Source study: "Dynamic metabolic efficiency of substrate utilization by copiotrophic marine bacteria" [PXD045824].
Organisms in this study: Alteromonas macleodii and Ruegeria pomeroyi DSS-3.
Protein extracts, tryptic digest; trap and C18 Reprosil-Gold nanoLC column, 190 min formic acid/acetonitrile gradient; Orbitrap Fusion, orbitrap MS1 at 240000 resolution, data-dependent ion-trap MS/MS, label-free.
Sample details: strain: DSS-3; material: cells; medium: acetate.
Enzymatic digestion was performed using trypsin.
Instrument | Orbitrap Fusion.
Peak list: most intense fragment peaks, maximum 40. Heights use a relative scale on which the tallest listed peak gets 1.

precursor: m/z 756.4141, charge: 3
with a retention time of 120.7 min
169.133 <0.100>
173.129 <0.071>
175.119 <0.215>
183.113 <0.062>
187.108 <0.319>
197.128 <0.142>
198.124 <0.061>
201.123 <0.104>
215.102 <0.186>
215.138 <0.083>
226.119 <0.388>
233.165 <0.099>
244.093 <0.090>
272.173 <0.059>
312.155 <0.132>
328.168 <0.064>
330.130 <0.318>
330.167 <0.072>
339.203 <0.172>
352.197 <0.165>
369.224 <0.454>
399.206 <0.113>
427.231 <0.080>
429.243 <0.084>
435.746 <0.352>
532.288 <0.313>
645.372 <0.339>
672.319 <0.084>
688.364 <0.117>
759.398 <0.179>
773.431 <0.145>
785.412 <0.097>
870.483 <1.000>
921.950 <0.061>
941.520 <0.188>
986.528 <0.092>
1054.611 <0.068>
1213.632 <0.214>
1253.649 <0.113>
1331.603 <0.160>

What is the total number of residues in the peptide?
The peptide is 20 residues long.

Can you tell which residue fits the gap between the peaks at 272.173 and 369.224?
Observed 97.051, residue mass 97.053, matched to proline (P).

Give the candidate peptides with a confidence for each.
ISEVLDKLDEALAPQLYPPR (confidence 99%)

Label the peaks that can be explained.
  173.129 a2
  175.119 y1
  183.113 b2-H2O
  198.124 int(PQ-CO)
  201.123 b2
  226.119 int(PQ)
  272.173 y2
  312.155 b3-H2O
  330.167 b3
  339.203 int(PQL)
  352.197 y3-NH3
  369.224 y3
  427.231 y7-NH3++
  435.746 y7++
  532.288 y4
  645.372 y5
  773.431 y6
  870.483 y7
  941.520 y8
  1054.611 y9
  1213.632 b11